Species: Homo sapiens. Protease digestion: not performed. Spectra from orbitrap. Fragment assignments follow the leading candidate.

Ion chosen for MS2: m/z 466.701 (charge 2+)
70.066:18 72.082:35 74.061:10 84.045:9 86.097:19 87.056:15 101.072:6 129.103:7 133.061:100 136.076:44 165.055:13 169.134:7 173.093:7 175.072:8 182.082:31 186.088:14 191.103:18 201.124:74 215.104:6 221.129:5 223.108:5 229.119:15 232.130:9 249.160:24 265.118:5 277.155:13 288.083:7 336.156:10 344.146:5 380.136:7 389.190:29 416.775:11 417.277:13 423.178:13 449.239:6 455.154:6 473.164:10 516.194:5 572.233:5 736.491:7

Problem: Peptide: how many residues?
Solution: Residues: 9.

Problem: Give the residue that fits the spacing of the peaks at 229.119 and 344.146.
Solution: Taking the difference yields 115.027, in agreement with aspartate (D), residue mass 115.027.

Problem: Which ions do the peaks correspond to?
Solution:
133.061 y1
232.130 y2
229.119 b2
344.146 b3
516.194 b5
215.104 y2-17
572.233 y6-17
201.124 a2
186.088 GQ internal
288.083 DGD internal
72.082 immonium V
84.045 immonium Q-17
86.097 immonium L/I
87.056 immonium N
101.072 immonium Q

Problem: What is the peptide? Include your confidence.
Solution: {"DIDGDGQVN": "99%"}

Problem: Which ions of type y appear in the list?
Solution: y1 and y2.

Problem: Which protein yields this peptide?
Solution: Calmodulin-1 (CALM1, P0DP23), residues 130 to 138.